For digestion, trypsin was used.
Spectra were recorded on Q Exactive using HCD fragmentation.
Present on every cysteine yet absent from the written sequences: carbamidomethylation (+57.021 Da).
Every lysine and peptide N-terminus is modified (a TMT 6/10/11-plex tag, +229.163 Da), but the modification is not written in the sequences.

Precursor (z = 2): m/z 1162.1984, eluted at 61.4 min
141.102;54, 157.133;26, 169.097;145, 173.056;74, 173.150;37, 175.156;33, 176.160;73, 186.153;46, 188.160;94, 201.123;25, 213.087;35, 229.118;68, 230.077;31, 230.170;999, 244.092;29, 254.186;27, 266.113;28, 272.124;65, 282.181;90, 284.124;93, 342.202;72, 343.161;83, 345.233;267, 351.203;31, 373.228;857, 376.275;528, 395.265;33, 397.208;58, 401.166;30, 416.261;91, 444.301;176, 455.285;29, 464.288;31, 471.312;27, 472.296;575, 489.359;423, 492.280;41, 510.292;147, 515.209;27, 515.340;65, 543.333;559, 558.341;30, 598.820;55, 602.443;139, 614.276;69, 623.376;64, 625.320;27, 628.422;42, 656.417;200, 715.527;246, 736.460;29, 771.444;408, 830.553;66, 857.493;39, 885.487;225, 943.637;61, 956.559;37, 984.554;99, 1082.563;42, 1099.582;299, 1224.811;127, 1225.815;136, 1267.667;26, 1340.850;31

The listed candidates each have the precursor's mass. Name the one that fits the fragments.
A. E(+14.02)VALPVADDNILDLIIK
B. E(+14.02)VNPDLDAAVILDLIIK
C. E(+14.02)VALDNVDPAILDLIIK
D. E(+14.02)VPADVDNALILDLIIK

Candidate C, E(+14.02)VALDNVDPAILDLIIK.

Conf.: high
Fragment ions:
141.102  int PA-CO
169.097  int PA
201.123  int LD-CO
213.087  int DP
229.118  int LD
230.077  int DN
230.170  tag ion
282.181  int PAI
284.124  int DPA
342.202  int ILD
343.161  int LDN
345.233  a1
373.228  b1
376.275  y1
395.265  int PAIL
397.208  int DPAI
444.301  a2
455.285  int ILDL
472.296  b2
489.359  y2
510.292  int PAILD
515.340  a3
543.333  b3
602.443  y3
623.376  int PAILDL
628.422  a4
656.417  b4
715.527  y4
771.444  b5
830.553  y5
857.493  a6
885.487  b6
943.637  y6
956.559  a7
984.554  b7
1082.563  b8-NH3
1099.582  b8
1224.811  y9
1225.815  y9 isotope
1267.667  b10